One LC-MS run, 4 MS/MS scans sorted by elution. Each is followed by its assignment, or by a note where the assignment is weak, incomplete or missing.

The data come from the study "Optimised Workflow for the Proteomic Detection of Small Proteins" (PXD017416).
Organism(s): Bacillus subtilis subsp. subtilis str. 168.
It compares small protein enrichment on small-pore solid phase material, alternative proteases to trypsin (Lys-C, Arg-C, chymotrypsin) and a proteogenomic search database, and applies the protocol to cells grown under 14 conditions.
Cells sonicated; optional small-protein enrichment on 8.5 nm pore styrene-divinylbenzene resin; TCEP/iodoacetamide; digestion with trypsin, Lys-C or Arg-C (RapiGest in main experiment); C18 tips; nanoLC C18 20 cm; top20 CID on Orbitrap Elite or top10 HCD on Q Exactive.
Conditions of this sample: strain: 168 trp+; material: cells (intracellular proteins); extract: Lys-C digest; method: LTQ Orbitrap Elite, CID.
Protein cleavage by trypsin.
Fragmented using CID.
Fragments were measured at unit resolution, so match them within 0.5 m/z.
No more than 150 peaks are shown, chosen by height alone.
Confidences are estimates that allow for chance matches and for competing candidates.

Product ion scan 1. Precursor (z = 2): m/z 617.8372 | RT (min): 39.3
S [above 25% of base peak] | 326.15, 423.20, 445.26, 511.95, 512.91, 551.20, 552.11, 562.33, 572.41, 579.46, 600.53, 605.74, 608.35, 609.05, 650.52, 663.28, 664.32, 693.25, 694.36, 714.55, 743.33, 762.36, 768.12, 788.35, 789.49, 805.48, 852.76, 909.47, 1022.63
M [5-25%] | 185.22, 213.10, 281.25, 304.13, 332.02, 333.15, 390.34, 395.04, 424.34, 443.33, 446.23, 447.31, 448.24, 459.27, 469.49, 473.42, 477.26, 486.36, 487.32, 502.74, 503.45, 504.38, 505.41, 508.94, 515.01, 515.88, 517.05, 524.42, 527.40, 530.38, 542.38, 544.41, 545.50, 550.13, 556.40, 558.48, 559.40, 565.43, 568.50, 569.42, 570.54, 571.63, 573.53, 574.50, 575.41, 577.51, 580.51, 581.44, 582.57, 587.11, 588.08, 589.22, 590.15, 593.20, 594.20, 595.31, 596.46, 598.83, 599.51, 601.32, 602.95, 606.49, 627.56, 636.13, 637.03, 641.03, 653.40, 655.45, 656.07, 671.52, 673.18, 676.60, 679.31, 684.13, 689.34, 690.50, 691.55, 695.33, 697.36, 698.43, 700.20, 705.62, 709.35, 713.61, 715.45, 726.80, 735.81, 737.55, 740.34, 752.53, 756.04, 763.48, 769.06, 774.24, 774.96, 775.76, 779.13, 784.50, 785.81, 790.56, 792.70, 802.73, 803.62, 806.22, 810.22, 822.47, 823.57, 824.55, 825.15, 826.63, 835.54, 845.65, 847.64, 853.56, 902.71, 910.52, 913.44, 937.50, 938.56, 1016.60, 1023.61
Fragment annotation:
* 333.15 = y2
* 447.31 = y3
* 562.33 = y4
* 663.28 = y5
* 762.36 = y6
* 909.47 = y7
* 1022.63 = y8
* 511.95 = y8^2
* 213.10 = b2
* 326.15 = b3
* 473.42 = b4
* 572.41 = b5
* 788.35 = b7
* 655.45 = b6-18
* 185.22 = a2
* 609.05 = precursor-18^2
* 573.53 = b5 isotope
* 664.32 = y5 isotope
* 763.48 = y6 isotope
* 910.52 = y7 isotope
* 1023.61 = y8 isotope
Candidate sequences:
1. VLLFVTDNE(+57.02)K	0.70
2. VLLFVTDNEK(+57.02)	0.05
The fragments leave the site open.

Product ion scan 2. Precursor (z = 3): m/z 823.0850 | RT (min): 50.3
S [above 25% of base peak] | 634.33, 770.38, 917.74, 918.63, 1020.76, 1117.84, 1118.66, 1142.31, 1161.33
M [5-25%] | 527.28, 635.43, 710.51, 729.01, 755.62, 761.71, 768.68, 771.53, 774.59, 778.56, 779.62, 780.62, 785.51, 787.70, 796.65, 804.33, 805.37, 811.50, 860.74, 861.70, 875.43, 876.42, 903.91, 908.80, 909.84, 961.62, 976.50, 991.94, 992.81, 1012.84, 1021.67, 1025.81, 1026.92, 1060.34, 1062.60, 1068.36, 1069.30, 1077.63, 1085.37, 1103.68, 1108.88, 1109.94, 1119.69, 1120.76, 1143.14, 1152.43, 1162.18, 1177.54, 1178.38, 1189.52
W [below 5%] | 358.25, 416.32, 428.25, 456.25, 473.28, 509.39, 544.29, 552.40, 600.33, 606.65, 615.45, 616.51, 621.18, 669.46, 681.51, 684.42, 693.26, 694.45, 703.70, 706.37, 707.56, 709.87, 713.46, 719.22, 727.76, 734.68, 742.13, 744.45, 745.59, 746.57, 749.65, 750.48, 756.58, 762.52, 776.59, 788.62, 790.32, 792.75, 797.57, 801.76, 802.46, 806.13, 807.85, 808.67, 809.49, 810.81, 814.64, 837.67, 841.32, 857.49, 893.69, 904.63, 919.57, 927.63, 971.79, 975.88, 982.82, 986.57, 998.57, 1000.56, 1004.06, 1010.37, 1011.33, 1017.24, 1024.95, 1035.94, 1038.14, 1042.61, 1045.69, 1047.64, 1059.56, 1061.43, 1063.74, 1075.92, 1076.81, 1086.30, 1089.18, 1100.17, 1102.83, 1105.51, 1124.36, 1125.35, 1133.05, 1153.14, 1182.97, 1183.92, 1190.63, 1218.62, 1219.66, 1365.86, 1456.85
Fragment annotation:
* 634.33 = y6
* 991.94 = y17^2
* 1020.76 = y18^2
* 1085.37 = y19^2
* 1142.31 = y20^2
* 761.71 = y20^3
* 428.25 = b4
* 811.50 = b14^2
* 860.74 = b15^2
* 917.74 = b16^2
* 1068.36 = b19^2
* 1117.84 = b20^2
* 1161.33 = b21^2
* 774.59 = b21^3
* 770.38 = y14-18^2
* 1062.60 = b10-18
* 1152.43 = b21-18^2 or b21-17^2
* 635.43 = y6 isotope
* 1063.74 = b10-18 isotope
Candidate sequences:
1. LANEGFYDGLTFHRVIPGFVSQ	0.99

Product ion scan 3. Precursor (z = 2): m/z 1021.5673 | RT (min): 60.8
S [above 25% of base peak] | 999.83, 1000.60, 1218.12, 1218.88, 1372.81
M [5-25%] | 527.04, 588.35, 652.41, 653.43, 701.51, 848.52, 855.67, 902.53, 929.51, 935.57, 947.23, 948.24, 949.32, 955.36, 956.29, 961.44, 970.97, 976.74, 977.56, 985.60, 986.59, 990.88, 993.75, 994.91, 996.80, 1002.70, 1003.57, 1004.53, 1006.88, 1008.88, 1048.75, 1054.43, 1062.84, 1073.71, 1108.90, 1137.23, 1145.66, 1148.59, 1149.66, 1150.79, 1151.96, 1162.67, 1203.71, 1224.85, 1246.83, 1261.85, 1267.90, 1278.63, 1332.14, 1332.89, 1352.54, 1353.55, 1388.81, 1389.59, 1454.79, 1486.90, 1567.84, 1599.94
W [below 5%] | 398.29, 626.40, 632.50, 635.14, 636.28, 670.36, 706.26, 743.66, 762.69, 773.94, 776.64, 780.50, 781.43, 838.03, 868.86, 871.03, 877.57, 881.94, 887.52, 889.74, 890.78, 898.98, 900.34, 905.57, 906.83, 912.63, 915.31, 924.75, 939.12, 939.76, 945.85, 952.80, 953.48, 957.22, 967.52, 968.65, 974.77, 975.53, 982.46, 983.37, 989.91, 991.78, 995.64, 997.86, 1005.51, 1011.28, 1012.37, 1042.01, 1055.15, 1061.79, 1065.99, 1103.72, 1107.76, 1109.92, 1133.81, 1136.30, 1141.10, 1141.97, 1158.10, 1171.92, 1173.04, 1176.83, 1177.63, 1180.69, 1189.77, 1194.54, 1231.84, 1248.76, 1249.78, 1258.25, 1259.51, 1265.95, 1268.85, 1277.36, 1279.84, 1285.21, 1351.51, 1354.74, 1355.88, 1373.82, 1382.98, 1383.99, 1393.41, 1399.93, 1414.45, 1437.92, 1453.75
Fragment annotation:
* 588.35 = y5
* 701.51 = y6
* 848.52 = y7
* 935.57 = y8
* 1048.75 = y9
* 1162.67 = y10
* 1372.81 = y12
* 1486.90 = y13
* 1599.94 = y14
* 670.36 = b7
* 1107.76 = b11
* 1454.79 = b14
* 1567.84 = b15
* 1145.66 = y10-17
* 652.41 = b7-18
* 653.43 = b7-17
* 1177.63 = b12-17
* 1373.82 = y12 isotope
Candidate sequences:
1. SGQGILNPLNLSFIIEQAK	0.99

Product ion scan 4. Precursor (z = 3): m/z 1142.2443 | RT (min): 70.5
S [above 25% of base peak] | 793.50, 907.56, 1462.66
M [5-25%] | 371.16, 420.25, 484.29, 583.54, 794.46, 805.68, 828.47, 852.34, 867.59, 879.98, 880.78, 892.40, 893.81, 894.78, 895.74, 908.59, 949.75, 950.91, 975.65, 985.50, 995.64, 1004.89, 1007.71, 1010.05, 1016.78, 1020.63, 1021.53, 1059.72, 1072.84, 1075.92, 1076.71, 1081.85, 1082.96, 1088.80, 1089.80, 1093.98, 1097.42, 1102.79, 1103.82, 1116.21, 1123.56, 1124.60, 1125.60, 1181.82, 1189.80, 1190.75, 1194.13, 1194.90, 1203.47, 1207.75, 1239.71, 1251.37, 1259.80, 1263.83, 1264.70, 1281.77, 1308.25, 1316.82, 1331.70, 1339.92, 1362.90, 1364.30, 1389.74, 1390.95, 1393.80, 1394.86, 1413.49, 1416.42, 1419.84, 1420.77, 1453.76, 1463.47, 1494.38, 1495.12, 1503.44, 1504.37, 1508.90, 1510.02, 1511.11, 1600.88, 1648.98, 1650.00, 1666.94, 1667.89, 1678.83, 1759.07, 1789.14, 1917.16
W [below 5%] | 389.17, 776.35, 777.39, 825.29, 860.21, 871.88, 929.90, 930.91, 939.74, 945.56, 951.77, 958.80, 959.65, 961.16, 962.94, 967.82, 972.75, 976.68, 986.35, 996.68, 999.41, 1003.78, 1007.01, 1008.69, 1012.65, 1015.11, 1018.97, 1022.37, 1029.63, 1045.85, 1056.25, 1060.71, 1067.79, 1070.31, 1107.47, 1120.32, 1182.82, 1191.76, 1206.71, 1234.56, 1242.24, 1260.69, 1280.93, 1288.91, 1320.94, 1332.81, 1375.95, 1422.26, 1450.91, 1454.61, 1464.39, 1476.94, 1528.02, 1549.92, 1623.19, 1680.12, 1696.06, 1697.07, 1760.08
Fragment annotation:
* 420.25 = y3
* 793.50 = y6
* 907.56 = y7
* 1020.63 = y8
* 1263.83 = y10
* 1362.90 = y11
* 1419.84 = y12
* 1759.07 = y15
* 879.98 = y15^2
* 1917.16 = y17
* 1016.78 = y18^2
* 1364.30 = y24^2
* 1462.66 = y26^2
* 975.65 = y26^3
* 389.17 = b4
* 1393.80 = b13
* 1508.90 = b14
* 1666.94 = b16
* 1259.80 = b24^2
* 1316.82 = b25^2
* 1503.44 = b28^2
* 1007.71 = y18-18^2
* 484.29 = b5-18
* 1494.38 = b28-18^2
* 908.59 = y7 isotope
* 1021.53 = y8 isotope
* 1264.70 = y10 isotope
* 1420.77 = y12 isotope
* 1510.02 = b14 isotope
* 1667.89 = b16 isotope
* 1760.08 = y15 isotope
Candidate sequences:
1. DADSIPVNFLHAIDGTPLEGVNELNPLYC(+57.02)LK	0.99